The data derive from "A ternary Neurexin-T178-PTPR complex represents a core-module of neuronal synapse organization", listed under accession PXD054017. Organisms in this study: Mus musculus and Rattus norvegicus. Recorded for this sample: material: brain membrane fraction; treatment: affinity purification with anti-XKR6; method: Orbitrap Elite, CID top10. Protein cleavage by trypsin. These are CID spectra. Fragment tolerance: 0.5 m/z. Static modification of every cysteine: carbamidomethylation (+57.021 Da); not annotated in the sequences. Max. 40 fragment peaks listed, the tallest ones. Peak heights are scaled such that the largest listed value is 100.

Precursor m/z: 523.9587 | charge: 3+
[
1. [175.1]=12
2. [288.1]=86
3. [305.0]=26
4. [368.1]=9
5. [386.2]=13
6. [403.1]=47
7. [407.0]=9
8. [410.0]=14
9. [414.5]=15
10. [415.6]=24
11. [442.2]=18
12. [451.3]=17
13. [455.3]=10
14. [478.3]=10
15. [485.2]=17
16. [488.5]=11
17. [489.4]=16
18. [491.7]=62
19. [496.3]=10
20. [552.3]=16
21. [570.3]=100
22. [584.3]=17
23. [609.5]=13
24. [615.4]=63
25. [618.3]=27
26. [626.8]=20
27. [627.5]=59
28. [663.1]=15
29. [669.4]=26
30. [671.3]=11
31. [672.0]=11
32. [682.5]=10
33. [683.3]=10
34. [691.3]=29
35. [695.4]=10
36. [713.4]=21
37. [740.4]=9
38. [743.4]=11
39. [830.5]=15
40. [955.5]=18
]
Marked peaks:
175.1 → y1
288.1 → y2
386.2 → y3-NH3 or a4
403.1 → y3
414.5 → b9^2+
415.6 → y7^2+
442.2 → y8-H2O^2+
451.3 → y8^2+
478.3 → b10^2+
552.3 → b6-H2O
570.3 → b6
584.3 → b12^2+
615.4 → y5
627.5 → y12^2+
669.4 → b7
682.5 → y13-H2O^2+
691.3 → y13^2+
740.4 → b8
743.4 → y6
830.5 → y7
955.5 → b10
Plausible peptides:
- STQPGVVASQVLDLR	0.99
Calculated monoisotopic mass: 1568.8522 Da
Precursor mass error: +1.3 ppm
Cleavages seen: 10 of 14
Observed mass: 1568.854 Da